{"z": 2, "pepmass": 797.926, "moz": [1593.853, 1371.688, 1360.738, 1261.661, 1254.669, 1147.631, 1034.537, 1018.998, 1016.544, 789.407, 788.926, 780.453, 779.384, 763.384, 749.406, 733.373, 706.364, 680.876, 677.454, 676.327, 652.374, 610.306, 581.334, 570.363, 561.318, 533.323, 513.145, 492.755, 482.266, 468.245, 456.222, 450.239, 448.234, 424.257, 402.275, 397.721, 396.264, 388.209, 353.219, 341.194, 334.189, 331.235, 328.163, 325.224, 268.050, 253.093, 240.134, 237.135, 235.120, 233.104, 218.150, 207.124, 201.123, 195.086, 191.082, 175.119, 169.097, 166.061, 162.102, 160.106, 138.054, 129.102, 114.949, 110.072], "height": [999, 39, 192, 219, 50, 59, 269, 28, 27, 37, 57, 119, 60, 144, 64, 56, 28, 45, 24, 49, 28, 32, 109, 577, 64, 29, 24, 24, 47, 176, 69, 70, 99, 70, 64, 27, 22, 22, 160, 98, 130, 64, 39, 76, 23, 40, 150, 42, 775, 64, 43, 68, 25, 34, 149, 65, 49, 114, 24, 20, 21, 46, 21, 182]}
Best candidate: PHVNIGTIGHIDHGK
ID confidence: 99%
Mods: none; Chemical formula: C70H111N23O20; Monoisotopic mass: 1593.8376 Da; Intensity explained: 43%; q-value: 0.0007; Source protein: Elongation factor Tu (tuf2, A0ABY3Z539); Species: Streptomyces rimosus; Precursor neutral mass: 1593.837 Da
Peak identities: 110.072 is imm(H) | 129.102 is y1-H2O | 207.124 is a2 | 235.120 is b2 | 237.135 is internal-HV | 253.093 is internal-DH | 334.189 is b3 | 341.194 is y3 | 448.234 is b4 | 456.222 is y4 | 533.323 is a5 | 561.318 is b5 | 680.876 is y13²⁺ | 706.364 is y6 | 749.406 is y14²⁺ | 763.384 is y7 | 788.926 is precursor-H2O²⁺ | 789.407 is precursor-NH3²⁺ | 1016.544 is y10-H2O | 1034.537 is y10 | 1147.631 is y11 | 1254.669 is b12 | 1261.661 is y12 | 1360.738 is y13

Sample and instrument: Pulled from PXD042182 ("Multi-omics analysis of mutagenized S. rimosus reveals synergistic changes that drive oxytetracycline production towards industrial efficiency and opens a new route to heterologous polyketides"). The biological material was derived from Streptomyces rimosus subsp. rimosus. Experimental condition: material: cells. Proteins were proteolysed with trypsin. The instrument used was Q Exactive HF. Note that fragments of known charge are reported as if singly charged.